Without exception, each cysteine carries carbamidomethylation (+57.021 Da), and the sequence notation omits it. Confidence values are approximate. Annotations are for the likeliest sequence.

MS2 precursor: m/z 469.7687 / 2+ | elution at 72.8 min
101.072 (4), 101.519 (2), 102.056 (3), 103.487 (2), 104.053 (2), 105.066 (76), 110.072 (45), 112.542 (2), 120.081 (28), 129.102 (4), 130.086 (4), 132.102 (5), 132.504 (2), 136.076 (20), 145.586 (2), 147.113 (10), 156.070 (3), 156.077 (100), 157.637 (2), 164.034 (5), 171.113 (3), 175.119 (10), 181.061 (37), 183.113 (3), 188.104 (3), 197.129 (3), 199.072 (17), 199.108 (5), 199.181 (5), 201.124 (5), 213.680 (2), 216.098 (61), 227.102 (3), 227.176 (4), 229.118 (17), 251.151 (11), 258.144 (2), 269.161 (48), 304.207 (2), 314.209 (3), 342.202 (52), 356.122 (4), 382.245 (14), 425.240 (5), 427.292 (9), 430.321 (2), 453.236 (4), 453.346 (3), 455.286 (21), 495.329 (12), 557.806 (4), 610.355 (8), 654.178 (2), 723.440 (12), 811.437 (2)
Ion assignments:
156.077	y1
269.161	y2
382.245	y3
495.329	y4
610.355	y5
723.440	y6
216.098	b2
251.151	y2-H2O
199.072	b2-NH3
188.104	a2
199.181	II-CO internal
201.124	LD-CO internal
227.176	II internal
229.118	LD internal
342.202	LDI internal
455.286	LDII internal
101.072	Q immonium
110.072	H immonium
Matches:
#1 SQLDIIIH, secure
Molecular formula: C42H71N11O13; Precursor mass error: -0.5 ppm; Cleavages seen: 6 of 7; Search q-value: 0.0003; Organism: Homo sapiens; Observed mass: 937.523 Da; Termini: one end was not made by the enzyme; Stretches of unproven order: S1-Q2

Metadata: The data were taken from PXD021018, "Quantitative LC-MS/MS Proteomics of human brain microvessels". The biological material was derived from Homo sapiens. Sample conditions: material: brain microvessels; extract: tryptic peptides (FASP). Enzyme used for proteolysis: trypsin. The fragmentation method was HCD, and the measurements were made on Q Exactive HF.